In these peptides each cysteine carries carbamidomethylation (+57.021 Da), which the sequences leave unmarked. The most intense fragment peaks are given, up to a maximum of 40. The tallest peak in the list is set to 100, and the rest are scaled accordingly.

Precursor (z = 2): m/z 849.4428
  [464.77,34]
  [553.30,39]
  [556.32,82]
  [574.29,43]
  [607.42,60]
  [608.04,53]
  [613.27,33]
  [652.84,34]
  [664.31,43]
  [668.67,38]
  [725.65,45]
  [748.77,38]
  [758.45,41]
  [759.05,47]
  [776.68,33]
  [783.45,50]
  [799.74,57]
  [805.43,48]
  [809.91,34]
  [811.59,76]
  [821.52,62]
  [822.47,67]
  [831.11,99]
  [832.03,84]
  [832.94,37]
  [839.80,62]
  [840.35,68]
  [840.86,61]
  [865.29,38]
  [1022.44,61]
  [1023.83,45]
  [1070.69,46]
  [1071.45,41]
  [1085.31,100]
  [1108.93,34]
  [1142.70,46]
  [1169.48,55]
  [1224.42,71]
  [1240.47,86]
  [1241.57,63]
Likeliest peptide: SAM(+15.99)NPGLTVVVGPPGTGK
Confidence: 0.90
Formula: C73H124N20O24S | Calculated mass: 1696.8818 Da | Error: -6.3 ppm | Intensity explained: 16% | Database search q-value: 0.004 | From protein: Intron-binding protein aquarius (AB1Y20_013823, A0AB34IEC0) | Measured neutral mass: 1696.871 Da | Order not fixed by the main ion series: S1-G6, L7-V9, P13-K18
Peak identities: y6 at 556.32, b6 at 574.29, y7 at 613.27, y9 at 811.59, p-18^2 at 840.35, b12 at 1142.70

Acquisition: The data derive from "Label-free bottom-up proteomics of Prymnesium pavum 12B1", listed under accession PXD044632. In terms of species, the sample is from Prymnesium parvum. Sample details: strain: 12B1; material: lyophilized cell pellet; extract: tryptic peptides (urea/SDS lysate). The protein sample was treated with trypsin for digestion. Measured on Orbitrap Fusion (CID). The fragment scans are low resolution (about ±0.5 m/z).